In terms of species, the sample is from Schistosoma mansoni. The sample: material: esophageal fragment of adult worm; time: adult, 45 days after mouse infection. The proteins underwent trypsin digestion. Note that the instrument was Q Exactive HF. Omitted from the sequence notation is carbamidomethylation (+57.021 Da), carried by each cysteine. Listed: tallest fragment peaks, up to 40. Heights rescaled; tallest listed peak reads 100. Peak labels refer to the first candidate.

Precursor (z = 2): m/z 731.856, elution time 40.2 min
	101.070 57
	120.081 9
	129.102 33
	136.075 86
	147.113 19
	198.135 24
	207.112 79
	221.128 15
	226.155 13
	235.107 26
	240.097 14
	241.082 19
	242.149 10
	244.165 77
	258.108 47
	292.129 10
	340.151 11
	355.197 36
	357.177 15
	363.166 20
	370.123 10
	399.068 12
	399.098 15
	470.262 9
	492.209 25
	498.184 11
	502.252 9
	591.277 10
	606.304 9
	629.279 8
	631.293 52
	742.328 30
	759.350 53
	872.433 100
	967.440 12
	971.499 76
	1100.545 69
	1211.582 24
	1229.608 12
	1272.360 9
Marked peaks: 147.11 y1; 244.17 y2; 502.25 y4; 631.29 y5; 759.35 y6; 872.43 y7; 971.50 y8; 1100.55 y9; 235.11 b2; 363.17 b3; 492.21 b4; 591.28 b5; 129.10 y1-H2O; 226.16 y2-H2O; 355.20 y3-H2O; 742.33 y6-NH3; 1211.58 y10-NH3; 207.11 a2; 240.10 internal QE-H2O; 242.15 internal LQ; 258.11 internal QE; 292.13 internal YQ; 357.18 internal QEV; 470.26 internal QEVL; 101.07 imm. Q; 136.08 imm. Y
Hits: {"AYQEVLQEEEPK": 0.99}
Molecular formula: C64H99N15O24
Bond coverage: 9 of 11
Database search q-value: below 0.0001
Observed mass: 1461.697 Da